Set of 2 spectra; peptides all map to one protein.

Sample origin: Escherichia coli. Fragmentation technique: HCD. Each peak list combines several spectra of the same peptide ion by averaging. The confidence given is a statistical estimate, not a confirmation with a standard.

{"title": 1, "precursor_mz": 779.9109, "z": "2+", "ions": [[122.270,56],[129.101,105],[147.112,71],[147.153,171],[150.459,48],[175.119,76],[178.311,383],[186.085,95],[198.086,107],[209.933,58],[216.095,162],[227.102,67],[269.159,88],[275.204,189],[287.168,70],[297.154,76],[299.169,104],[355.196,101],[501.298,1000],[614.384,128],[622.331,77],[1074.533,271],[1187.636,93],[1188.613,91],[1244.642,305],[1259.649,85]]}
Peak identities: 147.11 y1 +K, 275.20 y2 +K, 501.30 y4 +PE, 614.38 y5 +I, 1074.53 y9, 1187.64 y10 +I, 1244.64 y11 +G, 216.10 b3 +GAS, 129.10 y1-H2O, 198.09 b3-H2O, 297.15 b4-H2O, 227.10 int(PE), 355.20 int(PEK)
Candidates:
#1 GASVGIDDMVIPEKK (confidence 0.99)

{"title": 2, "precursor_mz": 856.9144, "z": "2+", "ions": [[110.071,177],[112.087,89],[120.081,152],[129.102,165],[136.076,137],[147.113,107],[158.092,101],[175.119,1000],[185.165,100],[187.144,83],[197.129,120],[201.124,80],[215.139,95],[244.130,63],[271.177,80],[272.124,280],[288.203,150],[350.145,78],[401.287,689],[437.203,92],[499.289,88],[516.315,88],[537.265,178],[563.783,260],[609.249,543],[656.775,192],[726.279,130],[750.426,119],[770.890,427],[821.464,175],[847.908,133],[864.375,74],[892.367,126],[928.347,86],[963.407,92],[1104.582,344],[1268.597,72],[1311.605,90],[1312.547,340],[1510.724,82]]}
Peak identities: 175.12 y1 +R, 288.20 y2 +L, 401.29 y3 +I, 516.32 y4 +D, 750.43 y6 +PH, 821.46 y7 +A, 1104.58 y10 +GPE, 770.89 y14^2+, 272.12 b3 +GDV, 609.25 b6 +ISD(+21.98), 892.37 b9 +GPE, 963.41 b10 +A, 1312.55 b13 +PHD, 656.78 b13^2+, 158.09 y1-NH3, 271.18 y2-NH3, 499.29 y4-NH3, 1311.61 y12-NH3, 244.13 a3, 864.38 a9, 847.91 p-H2O^2+, 201.12 int(IS), 350.15 int(PHD), 437.20 int(VISD(+21.98)), 110.07 immonium H, 112.09 immonium R-NH3
Candidates:
#1 GDVISDGPEAPHDILR plus a sodium ion in place of a proton (+21.982 Da), site not determined (confidence 0.99)

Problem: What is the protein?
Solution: DNA-directed RNA polymerase subunit beta' (rpoC, P0A8T7).

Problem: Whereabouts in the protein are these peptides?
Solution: GASVGIDDMVIPEKK (636-650), GDVISDGPEAPHDILR (1207-1222).

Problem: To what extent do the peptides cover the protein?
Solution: Of 1407 residues, they cover 31 (2%).